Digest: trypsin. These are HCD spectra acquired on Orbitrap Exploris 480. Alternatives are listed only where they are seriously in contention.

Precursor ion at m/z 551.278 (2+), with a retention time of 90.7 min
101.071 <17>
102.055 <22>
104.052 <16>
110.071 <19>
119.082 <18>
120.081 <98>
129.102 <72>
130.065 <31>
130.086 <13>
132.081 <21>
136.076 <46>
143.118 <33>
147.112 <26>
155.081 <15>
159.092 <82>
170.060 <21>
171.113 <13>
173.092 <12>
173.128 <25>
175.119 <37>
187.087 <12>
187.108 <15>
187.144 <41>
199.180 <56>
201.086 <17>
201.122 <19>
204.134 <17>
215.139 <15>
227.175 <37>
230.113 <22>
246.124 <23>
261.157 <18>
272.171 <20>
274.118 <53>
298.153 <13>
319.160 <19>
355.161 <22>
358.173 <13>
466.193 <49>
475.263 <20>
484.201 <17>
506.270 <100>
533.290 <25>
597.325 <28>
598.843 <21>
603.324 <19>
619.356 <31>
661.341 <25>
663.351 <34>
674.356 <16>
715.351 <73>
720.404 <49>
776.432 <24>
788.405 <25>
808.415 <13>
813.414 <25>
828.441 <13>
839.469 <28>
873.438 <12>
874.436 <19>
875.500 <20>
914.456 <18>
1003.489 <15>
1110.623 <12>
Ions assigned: 175.119 y(1)+, 715.351 y(6)+, 828.441 y(7)+, 274.118 b(2)+, 246.124 a(2)+, 102.055 imm E, 159.092 imm W
Peptide: SWLPAGEWR
Chance of being right: 0.90
Close rivals: nothing close
Modifications: none; Chemical formula: C52H72N14O13; Cleavages seen: 3 of 8; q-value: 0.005; Precursor neutral mass: 1100.541 Da; Residues whose order the peaks leave open: S1-W2, P4-W8